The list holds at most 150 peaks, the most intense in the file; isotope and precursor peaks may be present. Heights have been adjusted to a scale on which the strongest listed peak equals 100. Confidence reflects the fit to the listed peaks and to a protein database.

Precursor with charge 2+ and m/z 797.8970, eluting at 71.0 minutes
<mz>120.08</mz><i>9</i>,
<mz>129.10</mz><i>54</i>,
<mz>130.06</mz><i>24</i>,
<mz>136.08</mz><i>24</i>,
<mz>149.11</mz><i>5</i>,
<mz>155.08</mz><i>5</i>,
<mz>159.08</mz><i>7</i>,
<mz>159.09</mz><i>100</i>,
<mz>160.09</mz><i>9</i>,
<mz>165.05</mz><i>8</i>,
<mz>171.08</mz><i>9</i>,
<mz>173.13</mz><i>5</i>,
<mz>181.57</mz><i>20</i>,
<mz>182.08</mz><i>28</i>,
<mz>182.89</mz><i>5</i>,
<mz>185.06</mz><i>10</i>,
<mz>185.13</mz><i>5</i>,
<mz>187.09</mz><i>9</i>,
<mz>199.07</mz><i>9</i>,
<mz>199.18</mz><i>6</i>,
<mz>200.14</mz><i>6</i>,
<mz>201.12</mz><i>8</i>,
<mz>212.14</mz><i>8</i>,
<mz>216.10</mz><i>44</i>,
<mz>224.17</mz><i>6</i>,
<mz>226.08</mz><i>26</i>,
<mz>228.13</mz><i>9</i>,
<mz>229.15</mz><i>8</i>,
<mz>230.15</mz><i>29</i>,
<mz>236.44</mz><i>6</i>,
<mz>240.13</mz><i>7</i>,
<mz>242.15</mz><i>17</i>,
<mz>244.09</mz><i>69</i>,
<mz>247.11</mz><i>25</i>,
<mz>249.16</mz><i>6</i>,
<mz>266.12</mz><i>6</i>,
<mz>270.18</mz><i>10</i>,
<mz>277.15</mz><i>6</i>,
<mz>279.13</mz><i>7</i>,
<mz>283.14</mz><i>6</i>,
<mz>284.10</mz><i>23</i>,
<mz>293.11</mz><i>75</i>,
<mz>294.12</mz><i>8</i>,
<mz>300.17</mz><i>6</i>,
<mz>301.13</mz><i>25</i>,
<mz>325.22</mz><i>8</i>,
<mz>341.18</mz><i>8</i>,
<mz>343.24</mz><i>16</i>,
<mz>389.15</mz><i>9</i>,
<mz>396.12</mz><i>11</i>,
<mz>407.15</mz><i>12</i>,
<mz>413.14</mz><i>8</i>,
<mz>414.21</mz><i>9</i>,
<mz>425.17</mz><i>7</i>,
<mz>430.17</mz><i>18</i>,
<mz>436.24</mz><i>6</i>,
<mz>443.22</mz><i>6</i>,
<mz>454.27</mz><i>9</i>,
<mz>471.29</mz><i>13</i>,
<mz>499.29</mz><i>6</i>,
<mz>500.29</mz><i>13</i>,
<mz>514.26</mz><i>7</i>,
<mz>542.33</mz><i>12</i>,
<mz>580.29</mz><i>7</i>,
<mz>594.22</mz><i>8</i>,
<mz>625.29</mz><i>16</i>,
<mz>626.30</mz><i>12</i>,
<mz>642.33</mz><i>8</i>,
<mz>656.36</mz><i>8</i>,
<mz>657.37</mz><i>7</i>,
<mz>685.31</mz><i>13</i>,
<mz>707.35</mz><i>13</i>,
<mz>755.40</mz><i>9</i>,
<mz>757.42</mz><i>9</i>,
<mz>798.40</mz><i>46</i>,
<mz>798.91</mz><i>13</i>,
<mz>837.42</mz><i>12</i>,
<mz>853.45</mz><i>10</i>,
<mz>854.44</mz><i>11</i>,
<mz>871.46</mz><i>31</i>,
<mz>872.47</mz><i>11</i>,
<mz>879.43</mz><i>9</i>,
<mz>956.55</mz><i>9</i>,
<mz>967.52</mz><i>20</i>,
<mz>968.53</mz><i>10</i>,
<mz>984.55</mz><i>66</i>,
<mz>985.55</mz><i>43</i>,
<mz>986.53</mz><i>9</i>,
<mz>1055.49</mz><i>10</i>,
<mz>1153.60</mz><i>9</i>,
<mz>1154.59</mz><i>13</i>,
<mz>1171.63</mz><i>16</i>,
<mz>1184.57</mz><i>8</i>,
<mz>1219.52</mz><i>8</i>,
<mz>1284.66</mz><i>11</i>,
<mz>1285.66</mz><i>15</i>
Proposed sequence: TKLQANTNLWNEY
Match confidence: 0.99
PTMs: none; Molecular formula: C71H107N19O23; Mass error: +0.5 ppm; Intensity explained: 59%; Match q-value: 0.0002; Taxon: Homo sapiens; Precursor neutral mass: 1593.779 Da; Order taken from the database: T1-K2
Fragment ions:
* 136.08 = imm(Y)
* 159.09 = imm(W)
* 160.09 = imm(W) iso1
* 182.08 = y1
* 200.14 = internal NL-28
* 212.14 = b2-18
* 216.10 = internal NT
* 226.08 = internal NE-18
* 228.13 = internal NL
* 230.15 = b2
* 242.15 = internal LQ
* 244.09 = internal NE
* 293.11 = y2-18
* 294.12 = y2-18 iso1
* 300.17 = internal LW
* 301.13 = internal WN
* 325.22 = b3-18
* 343.24 = b3
* 407.15 = y3-18
* 414.21 = internal NLW
* 425.17 = y3
* 430.17 = internal WNE
* 436.24 = b8^2
* 443.22 = internal NTNL
* 454.27 = b4-17
* 471.29 = b4
* 542.33 = b5
* 594.22 = y4-17
* 656.36 = b6
* 707.35 = b12^2
* 757.42 = b7
* 853.45 = b8-18
* 854.44 = b8-17
* 871.46 = b8
* 872.47 = b8 iso1
* 956.55 = a9
* 967.52 = b9-17
* 984.55 = b9
* 985.55 = b9 iso1
* 1153.60 = b10-17
* 1284.66 = b11
* 1285.66 = b11 iso1

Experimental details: Source organism: Homo sapiens. Cleaved with chymotrypsin. These are HCD spectra acquired on Orbitrap Eclipse.